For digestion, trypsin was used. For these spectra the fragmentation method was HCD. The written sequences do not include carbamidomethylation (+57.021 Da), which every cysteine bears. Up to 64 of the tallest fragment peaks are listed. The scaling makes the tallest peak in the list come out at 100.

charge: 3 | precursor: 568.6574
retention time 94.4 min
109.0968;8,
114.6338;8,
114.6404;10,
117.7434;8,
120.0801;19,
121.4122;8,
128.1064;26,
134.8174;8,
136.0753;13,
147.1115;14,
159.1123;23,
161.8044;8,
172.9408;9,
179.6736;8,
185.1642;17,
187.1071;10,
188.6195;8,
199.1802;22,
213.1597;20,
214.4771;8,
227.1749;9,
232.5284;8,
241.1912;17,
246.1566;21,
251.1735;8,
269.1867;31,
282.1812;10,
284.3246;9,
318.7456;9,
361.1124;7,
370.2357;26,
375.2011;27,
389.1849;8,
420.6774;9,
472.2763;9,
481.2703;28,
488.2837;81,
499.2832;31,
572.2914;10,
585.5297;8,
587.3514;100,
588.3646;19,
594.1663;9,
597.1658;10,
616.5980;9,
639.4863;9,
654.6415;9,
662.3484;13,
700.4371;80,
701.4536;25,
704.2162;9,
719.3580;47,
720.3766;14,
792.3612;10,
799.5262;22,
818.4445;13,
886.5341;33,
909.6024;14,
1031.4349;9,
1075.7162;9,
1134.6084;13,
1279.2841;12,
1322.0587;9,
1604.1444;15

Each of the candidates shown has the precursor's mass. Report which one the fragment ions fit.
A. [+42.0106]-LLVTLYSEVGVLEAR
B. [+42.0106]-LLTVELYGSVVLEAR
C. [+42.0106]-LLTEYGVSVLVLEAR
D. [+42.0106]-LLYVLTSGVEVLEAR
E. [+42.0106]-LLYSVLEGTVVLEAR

Result: C, [+42.0106]-LLTEYGVSVLVLEAR.

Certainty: 0.99
Identified fragments: {"a1": 128.11, "immonium Y": 136.08, "VS-CO internal": 159.11, "VL-CO internal": 185.16, "VS internal": 187.11, "VL internal": 213.16, "a2": 241.19, "y2": 246.16, "b2-H2O": 251.17, "b2": 269.19, "b3": 370.24, "y3": 375.20, "b4-H2O": 481.27, "y4": 488.28, "b4": 499.28, "y5": 587.35, "b5": 662.35, "y6": 700.44, "b6": 719.36, "b7": 818.44, "y8": 886.53}